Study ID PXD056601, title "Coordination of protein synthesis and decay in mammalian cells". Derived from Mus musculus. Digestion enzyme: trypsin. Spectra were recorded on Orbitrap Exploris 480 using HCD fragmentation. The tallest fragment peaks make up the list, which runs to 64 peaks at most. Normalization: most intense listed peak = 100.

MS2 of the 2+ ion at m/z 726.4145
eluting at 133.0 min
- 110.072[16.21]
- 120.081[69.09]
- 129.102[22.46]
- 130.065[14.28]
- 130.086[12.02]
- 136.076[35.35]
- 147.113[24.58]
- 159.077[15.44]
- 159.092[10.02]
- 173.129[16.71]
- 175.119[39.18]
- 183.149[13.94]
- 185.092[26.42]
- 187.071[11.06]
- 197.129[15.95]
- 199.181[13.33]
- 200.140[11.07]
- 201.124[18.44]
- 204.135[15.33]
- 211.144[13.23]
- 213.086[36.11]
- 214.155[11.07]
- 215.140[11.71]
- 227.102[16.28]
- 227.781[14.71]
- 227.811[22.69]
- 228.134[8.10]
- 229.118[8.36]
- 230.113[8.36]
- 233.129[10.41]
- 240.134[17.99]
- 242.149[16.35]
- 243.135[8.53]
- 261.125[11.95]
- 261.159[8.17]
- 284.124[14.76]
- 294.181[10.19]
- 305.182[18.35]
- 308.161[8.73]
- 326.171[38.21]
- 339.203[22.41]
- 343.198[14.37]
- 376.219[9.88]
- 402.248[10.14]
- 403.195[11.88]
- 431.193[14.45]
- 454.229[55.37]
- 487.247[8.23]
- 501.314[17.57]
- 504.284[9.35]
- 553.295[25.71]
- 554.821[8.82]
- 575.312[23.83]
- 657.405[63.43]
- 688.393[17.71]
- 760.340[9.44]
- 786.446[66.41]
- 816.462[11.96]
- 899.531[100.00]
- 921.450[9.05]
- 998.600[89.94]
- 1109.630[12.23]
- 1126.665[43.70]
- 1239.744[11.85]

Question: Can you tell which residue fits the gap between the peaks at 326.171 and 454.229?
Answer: The gap comes to 128.058. The residue that fits is glutamine (Q), residue mass 128.059.

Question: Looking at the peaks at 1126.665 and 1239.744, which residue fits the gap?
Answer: Subtraction gives 113.079, which matches the residue mass of leucine or isoleucine (L/I) (113.084).

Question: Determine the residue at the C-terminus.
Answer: Arginine (R).

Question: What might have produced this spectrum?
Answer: DPLQVLEGVVGAVR (0.99)

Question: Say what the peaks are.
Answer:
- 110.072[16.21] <?>
- 120.081[69.09] <?>
- 129.102[22.46] <?>
- 130.065[14.28] <?>
- 130.086[12.02] <?>
- 136.076[35.35] <?>
- 147.113[24.58] <?>
- 159.077[15.44] <internal EG-CO>
- 159.092[10.02] <?>
- 173.129[16.71] <?>
- 175.119[39.18] <y1>
- 183.149[13.94] <internal PL-CO>
- 185.092[26.42] <a2>
- 187.071[11.06] <internal EG>
- 197.129[15.95] <?>
- 199.181[13.33] <?>
- 200.140[11.07] <internal QV-CO>
- 201.124[18.44] <?>
- 204.135[15.33] <?>
- 211.144[13.23] <internal PL>
- 213.086[36.11] <b2>
- 214.155[11.07] <internal LQ-CO>
- 215.140[11.71] <internal LE-CO>
- 227.102[16.28] <?>
- 227.781[14.71] <?>
- 227.811[22.69] <?>
- 228.134[8.10] <internal QV>
- 229.118[8.36] <?>
- 230.113[8.36] <?>
- 233.129[10.41] <?>
- 240.134[17.99] <?>
- 242.149[16.35] <internal LQ>
- 243.135[8.53] <internal LE>
- 261.125[11.95] <?>
- 261.159[8.17] <?>
- 284.124[14.76] <?>
- 294.181[10.19] <?>
- 305.182[18.35] <?>
- 308.161[8.73] <b3-H2O>
- 326.171[38.21] <b3>
- 339.203[22.41] <internal PLQ>
- 343.198[14.37] <?>
- 376.219[9.88] <?>
- 402.248[10.14] <y4>
- 403.195[11.88] <?>
- 431.193[14.45] <?>
- 454.229[55.37] <b4>
- 487.247[8.23] <?>
- 501.314[17.57] <y5>
- 504.284[9.35] <?>
- 553.295[25.71] <b5>
- 554.821[8.82] <?>
- 575.312[23.83] <?>
- 657.405[63.43] <y7>
- 688.393[17.71] <?>
- 760.340[9.44] <?>
- 786.446[66.41] <y8>
- 816.462[11.96] <?>
- 899.531[100.00] <y9>
- 921.450[9.05] <?>
- 998.600[89.94] <y10>
- 1109.630[12.23] <y11-NH3>
- 1126.665[43.70] <y11>
- 1239.744[11.85] <y12>